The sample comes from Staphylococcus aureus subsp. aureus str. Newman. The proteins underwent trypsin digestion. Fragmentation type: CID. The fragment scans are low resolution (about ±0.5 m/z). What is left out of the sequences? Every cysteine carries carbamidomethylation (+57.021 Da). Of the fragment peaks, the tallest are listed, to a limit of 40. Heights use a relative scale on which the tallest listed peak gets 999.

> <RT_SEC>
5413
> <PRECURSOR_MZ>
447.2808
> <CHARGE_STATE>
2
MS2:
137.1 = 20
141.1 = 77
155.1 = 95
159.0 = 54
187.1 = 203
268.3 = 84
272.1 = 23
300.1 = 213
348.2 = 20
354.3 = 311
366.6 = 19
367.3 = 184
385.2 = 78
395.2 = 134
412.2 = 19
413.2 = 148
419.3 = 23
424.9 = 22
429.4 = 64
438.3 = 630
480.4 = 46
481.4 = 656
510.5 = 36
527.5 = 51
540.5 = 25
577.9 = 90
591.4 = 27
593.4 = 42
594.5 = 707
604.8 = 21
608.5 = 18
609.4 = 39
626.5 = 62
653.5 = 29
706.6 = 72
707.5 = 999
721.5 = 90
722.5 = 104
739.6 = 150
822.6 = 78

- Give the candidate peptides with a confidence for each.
  ADLLNVLK[Label:13C(6)15N(2)]
Confidence in the match: confident

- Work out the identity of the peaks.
  y(6): 707.5
y(5): 594.5
y(4): 481.4
prec-H2O++: 438.3
y(6)++: 354.3
b(3): 300.1
b(2): 187.1
y(3): 367.3
b(7): 739.6
b(4): 413.2
b(4)-H2O: 395.2
b(7)-NH3: 722.5
y(1): 155.1
b(7)-H2O: 721.5
y(2): 268.3
y(7): 822.6
b(6): 626.5
a(2): 159.0
b(6)-NH3: 609.4
a(3): 272.1
y(1)-H2O: 137.1

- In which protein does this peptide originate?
  Phosphate acetyltransferase (pta, P65862), residues 2 to 9.

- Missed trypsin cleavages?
  It has none.

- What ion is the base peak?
  The identity of the m/z 707.5 peak is y(6): the last 6 residues (LLNVLK), charge 1+.